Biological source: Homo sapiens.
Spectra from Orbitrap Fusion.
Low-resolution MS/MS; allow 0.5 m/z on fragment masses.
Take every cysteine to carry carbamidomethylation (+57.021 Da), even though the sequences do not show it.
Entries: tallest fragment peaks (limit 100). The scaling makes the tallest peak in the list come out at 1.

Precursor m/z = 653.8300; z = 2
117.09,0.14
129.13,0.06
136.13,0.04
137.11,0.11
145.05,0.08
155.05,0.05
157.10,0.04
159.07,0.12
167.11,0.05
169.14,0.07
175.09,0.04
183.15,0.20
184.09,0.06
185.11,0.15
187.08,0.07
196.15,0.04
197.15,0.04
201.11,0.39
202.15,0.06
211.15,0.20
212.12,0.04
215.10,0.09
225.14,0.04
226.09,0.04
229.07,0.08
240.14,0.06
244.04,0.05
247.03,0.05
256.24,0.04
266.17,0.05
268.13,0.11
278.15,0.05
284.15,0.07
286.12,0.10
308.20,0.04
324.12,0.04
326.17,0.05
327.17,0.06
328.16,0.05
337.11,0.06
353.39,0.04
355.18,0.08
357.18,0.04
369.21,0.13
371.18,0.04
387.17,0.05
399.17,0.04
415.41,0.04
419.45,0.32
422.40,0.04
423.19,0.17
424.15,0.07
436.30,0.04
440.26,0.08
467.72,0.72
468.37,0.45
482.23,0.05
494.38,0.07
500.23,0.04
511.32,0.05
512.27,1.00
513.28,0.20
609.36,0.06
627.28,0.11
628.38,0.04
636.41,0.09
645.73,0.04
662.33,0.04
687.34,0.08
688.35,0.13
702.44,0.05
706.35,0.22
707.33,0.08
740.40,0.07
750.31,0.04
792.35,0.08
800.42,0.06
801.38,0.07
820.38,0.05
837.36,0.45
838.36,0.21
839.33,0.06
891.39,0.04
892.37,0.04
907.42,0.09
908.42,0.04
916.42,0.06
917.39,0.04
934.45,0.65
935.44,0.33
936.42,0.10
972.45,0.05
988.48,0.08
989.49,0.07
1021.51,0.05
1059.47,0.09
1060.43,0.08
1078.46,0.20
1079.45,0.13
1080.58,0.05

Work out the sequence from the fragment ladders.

Precursor m/z = 653.8300, charge = 2+, neutral mass = 1305.645 Da.

y ladder (C-terminus first), start = water + proton (19.018):
y(n) 185.11: +166.09 = an open gap
y(n) 512.27: +327.16 = an open gap
y(n) 627.28: +115.01 = D
y(n) 740.40: +113.12 = L/I
y(n) 837.36: +96.96 = P
y(n) 934.45: +97.09 = P
y(n) 1021.51: +87.06 = S
y(n) 1078.46: +56.95 = G
Remaining mass between the last y ion and MH+: 228.19 = a gap consistent with D + L/I, or E + V, or M + P, or N + N

With a proton (1.007) as the starting point, the b ladder from the N-terminus reads:
b2 229.07: +228.06 = a gap consistent with D + L/I, or E + V, or M + P, or N + N
b3 286.12: +57.05 = G
b(n) 892.37: +606.25 = an open gap
From the last b ion to the whole peptide (MH+, less water): 396.27 = an open gap

Joining the ladders at b 892.37 and y 512.27: 96.98 = P
Joining the ladders at b 892.37 and y 185.11: 230.18 = a gap consistent with D + D, or E + T, or M + V

Partial sequence: (228.06 Da)GSPPLDP(230.18 Da)(166.09 Da). I and L are not distinguished.

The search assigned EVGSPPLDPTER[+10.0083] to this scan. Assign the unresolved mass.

EV accounts for the 228.06 gap (calc. 228.111).
TE accounts for the 230.18 gap (calc. 230.090).
R[+10.0083] accounts for the 166.09 gap (calc. 166.109).
Peptide mass: 1305.644 Da (calculated).

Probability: 0.99
Peak labels: 512.27 [y4] | 467.72 [y8++] | 934.45 [y8] | 837.36 [y7] | 201.11 [a2] | 935.44 [y8 iso1] | 419.45 [y7++] | 838.36 [y7 iso1] | 513.28 [y4 iso1] | 1078.46 [y10] | 211.15 [b2-H2O] | 185.11 [y1] | 1079.45 [y10 iso1] | 268.13 [b3-H2O] | 627.28 [y5] | 286.12 [b3] | 229.07 [b2] | 355.18 [b4-H2O] | 740.40 [y6] | 916.42 [y8-H2O] | 609.36 [y5-H2O] | 820.38 [y7-NH3] | 167.11 [y1-H2O] | 1021.51 [y9] | 662.33 [b7-H2O] | 892.37 [b9] | 628.38 [y5 iso1]